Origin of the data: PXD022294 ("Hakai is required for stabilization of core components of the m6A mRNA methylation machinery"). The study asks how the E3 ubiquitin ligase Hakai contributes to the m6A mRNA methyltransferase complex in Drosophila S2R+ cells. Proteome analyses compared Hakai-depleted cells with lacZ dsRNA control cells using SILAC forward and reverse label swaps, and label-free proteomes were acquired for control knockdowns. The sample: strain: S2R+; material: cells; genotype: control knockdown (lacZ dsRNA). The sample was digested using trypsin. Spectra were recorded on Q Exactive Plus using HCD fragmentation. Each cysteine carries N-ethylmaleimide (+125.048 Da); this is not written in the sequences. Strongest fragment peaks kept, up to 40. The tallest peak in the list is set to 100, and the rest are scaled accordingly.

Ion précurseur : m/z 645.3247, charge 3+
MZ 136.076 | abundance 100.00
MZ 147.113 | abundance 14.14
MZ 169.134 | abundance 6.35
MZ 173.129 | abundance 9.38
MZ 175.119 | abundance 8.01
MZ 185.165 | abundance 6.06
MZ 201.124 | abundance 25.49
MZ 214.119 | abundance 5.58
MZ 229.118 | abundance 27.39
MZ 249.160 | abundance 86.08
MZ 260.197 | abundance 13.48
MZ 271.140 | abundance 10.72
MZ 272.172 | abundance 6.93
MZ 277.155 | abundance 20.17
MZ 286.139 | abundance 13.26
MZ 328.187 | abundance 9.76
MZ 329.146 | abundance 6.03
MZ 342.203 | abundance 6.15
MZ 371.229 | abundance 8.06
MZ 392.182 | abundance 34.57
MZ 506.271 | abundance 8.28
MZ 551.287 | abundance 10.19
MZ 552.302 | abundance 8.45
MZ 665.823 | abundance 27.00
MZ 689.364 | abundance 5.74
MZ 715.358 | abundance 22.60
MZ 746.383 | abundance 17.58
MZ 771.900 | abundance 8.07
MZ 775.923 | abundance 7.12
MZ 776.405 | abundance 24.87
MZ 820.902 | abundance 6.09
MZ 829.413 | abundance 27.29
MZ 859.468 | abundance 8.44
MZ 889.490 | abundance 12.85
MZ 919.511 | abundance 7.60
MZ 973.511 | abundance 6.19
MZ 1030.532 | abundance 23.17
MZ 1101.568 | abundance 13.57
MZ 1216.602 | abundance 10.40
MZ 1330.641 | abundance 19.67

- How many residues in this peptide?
  It has 17 residues.

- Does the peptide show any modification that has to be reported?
  Modifications to report: none.

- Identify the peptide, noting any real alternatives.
  YLDLVNDAGNLGHYEIK, probability 0.99

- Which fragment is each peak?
  136.076 imm Y; 147.113 y_1; 201.124 internal-LD-CO; 214.119 internal-VN; 229.118 internal-LD; 249.160 a_2; 260.197 y_2; 277.155 b_2; 328.187 internal-DLV; 329.146 internal-VND; 342.203 internal-LDL; 371.229 y_3-H2O; 392.182 b_3; 551.287 y_10++; 552.302 y_4; 665.823 y_12++; 689.364 y_5; 715.358 y_13++; 746.383 y_6; 771.900 y_14++; 820.902 y_15-NH3++; 829.413 y_15++; 859.468 y_7; 973.511 y_8; 1030.532 y_9; 1101.568 y_10; 1216.602 y_11; 1330.641 y_12

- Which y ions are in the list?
  y1, y2, y4, y5, y6, y7, y8, y9, y10, y11, y12, y13, y14 and y15.

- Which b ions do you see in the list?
  b2 and b3.

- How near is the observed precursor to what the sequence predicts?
  theoretical_mz=645.3267; error=-3.0 ppm.

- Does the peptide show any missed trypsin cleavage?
  The peptide contains none.